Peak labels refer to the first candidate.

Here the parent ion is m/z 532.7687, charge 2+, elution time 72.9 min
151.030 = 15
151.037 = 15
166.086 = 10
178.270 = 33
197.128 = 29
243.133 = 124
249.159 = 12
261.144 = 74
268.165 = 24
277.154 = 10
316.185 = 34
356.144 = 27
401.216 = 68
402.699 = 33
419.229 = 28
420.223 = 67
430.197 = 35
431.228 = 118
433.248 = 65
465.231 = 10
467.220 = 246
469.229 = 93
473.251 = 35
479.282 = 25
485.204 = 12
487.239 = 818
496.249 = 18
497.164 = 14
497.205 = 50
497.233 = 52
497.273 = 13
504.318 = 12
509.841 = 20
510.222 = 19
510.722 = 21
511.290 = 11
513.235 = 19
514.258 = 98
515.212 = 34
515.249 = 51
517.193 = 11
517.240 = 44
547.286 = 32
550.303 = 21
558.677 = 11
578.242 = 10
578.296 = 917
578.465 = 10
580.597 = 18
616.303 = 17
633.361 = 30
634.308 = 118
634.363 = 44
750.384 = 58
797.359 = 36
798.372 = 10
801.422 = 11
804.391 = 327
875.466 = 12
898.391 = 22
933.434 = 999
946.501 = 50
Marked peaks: 261.14 [y2 +EL], 487.24 [y4 +PE], 634.31 [y5 +F], 268.17 [b3 +APV], 431.23 [b4 +Y], 578.30 [b5 +F], 804.39 [b7 +PE], 933.43 [b8 +E], 243.13 [y2-18], 469.23 [y4-18], 550.30 [a5], 197.13 [PV internal], 356.14 [PEE internal]
Leading candidate: APVYFPEEL, 99%
PTMs: none
Elemental formula: C52H73N9O15
Monoisotopic mass: 1063.5226 Da
Mass error: +0.2 ppm
Bonds covered: 5 of 8
Protein: Heme oxygenase 1 (HMOX1, P09601)
Neutral mass: 1063.523 Da
Residues the ladder does not order: A1-V3, P6-E7

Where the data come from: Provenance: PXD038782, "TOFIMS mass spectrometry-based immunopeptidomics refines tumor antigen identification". Organism(s): Homo sapiens. Recorded for this sample: extract: HLA ligand immunoaffinity purification; method: Orbitrap Fusion Lumos DDA. Digestion enzyme: none used. Ion dissociation was performed by CID.